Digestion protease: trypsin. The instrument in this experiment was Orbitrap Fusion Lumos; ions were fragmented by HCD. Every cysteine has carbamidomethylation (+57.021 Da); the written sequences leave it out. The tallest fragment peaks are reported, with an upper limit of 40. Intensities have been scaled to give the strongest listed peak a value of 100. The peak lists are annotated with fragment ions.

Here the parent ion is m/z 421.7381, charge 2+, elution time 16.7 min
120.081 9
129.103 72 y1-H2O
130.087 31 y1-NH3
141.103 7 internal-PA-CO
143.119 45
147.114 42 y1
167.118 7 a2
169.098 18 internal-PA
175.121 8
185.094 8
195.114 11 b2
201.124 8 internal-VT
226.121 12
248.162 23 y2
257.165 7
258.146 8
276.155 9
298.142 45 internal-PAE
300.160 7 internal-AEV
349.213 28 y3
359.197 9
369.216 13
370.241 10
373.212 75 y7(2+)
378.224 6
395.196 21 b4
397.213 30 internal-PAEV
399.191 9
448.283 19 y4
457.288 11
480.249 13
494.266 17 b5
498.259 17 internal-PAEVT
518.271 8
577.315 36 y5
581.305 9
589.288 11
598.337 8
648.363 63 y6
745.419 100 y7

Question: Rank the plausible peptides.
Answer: {"PPAEVTTK": "99%"}

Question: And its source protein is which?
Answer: X-ray repair cross-complementing protein 5 (XRCC5, P13010), residues 518 to 525.

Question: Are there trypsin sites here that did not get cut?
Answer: No site was missed.

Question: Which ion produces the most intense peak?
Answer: m/z: 745.419 | Ion: y7 | Description: the last 7 residues (PAEVTTK), charge 1+